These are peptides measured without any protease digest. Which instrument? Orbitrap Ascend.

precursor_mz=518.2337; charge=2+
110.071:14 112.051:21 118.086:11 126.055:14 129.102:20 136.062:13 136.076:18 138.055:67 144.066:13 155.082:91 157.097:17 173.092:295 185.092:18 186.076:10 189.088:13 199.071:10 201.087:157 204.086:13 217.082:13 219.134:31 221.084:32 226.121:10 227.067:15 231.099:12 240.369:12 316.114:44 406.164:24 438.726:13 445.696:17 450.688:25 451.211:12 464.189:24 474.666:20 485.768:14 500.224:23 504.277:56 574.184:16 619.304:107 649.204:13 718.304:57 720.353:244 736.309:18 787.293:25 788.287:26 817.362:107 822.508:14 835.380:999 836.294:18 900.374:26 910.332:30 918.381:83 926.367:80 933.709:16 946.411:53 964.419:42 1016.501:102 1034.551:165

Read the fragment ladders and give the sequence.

Charge 2+ and m/z 518.2337 put the neutral mass of the precursor at 1034.453 Da.

We read the y series from the C-terminus, starting from water plus a proton (19.018):
y1 118.086: +99.068 = V
y2 219.134: +101.048 = T
y4 504.277: +285.143 = a gap (could be E + R, or V + W, in either order)
y5 619.304: +115.027 = D
y6 720.353: +101.049 = T
y7 835.380: +115.027 = D
y8 964.419: +129.039 = E
Beyond the last y ion, up to the whole peptide (MH+): 71.04 = A

Reading from the N-terminal end, the b series starts at a proton (1.007):
b2 201.087: +200.080 = a gap (could be A + E, or C + P, in either order)
b3 316.114: +115.027 = D
b ion 918.381: +602.267 = a stretch that the mass alone does not identify
Subtracting water and the last b ion from MH+: 99.07 = V

The steps fix AEDTD[285.143 Da]TV, where a mass stands for residues that they leave open.

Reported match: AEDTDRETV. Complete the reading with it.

RE accounts for the 285.143 gap (calc. 285.144).
Whole peptide: calculated 1034.452 Da, measured 1034.453.

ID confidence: almost certain
Annotation:
118.086  y1
173.092  a2
189.088  DT-CO internal
199.071  DT-H2O internal
201.087  b2
217.082  DT internal
219.134  y2
231.099  ET internal
316.114  b3
450.688  b8-H2O²⁺
504.277  y4
619.304  y5
720.353  y6
817.362  y7-H2O
835.380  y7
900.374  b8-H2O
918.381  b8
946.411  y8-H2O
964.419  y8